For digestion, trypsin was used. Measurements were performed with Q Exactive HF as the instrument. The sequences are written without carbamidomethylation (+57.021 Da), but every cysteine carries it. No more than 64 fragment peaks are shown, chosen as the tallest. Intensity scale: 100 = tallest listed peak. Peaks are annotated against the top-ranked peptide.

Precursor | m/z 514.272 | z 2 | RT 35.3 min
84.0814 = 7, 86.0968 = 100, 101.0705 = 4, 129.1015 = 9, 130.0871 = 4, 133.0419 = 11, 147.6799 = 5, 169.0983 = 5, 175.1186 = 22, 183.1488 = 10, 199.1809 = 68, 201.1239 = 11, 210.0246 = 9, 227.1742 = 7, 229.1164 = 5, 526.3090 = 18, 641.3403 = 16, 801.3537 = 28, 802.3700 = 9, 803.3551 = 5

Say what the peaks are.
175.1186	y1
526.3090	y4
641.3403	y5
801.3537	y6
227.1742	b2
199.1809	a2
86.0968	imm(L/I)
133.0419	imm(C(cam))

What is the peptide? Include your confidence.
1) IICDTHLR 99%

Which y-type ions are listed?
y1, y4, y5 and y6.

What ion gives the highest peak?
The peak at m/z 86.0968 belongs to imm(L/I), i.e. the immonium ion of leucine or isoleucine.